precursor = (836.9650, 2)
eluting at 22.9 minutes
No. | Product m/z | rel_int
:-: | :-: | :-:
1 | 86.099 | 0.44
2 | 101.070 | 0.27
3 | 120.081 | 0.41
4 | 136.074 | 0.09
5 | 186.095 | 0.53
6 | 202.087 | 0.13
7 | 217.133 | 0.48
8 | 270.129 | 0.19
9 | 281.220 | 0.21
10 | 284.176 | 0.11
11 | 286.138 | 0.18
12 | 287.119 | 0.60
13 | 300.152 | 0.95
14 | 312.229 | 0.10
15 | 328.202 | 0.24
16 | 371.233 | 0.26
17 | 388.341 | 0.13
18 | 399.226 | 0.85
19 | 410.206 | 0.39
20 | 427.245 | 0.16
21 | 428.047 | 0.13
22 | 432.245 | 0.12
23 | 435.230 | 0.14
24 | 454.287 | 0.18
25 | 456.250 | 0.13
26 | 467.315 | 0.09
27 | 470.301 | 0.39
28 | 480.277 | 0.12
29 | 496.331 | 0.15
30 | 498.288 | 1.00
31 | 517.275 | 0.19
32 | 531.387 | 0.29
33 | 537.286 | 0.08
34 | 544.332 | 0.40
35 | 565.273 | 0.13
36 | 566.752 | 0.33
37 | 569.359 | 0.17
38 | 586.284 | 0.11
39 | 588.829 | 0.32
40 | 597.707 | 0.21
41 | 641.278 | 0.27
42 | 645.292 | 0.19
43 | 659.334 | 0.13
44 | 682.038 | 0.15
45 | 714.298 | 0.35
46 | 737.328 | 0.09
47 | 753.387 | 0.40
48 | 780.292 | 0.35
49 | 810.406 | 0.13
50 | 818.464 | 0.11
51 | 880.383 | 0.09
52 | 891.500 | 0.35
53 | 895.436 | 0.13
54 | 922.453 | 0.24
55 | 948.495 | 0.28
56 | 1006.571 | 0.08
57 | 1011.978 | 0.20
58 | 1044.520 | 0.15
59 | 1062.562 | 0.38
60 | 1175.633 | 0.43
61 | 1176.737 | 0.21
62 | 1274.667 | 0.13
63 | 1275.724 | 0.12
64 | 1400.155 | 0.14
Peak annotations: 891.50 (y9) | 948.50 (y10 +G) | 1062.56 (y12 +GG) | 1175.63 (y13 +I) | 1274.67 (y14 +V) | 300.15 (b3 +ADL) | 399.23 (b4 +V) | 498.29 (b5 +V) | 1044.52 (y12-H2O) | 480.28 (b5-H2O) | 470.30 (a5) | 312.23 (LVV internal) | 427.25 (DLVV internal) | 86.10 (imm L/I) | 136.07 (imm Y)
Sequences that fit:
1. ADLVVIGGGPGGYVASIK | 90%
Modified residues: none
Elemental formula: C76H125N19O23
Calculated monoisotopic mass: 1671.9196 Da
Cleavages seen: 6 of 17
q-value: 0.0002
Neutral mass: 1671.915 Da

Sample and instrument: The sample comes from Apis mellifera. The sample: material: sperm; time: adult male, 2-3 weeks after emergence; method: MudPIT, strong cation exchange then C18, Agilent QTOF. The digesting enzyme was trypsin.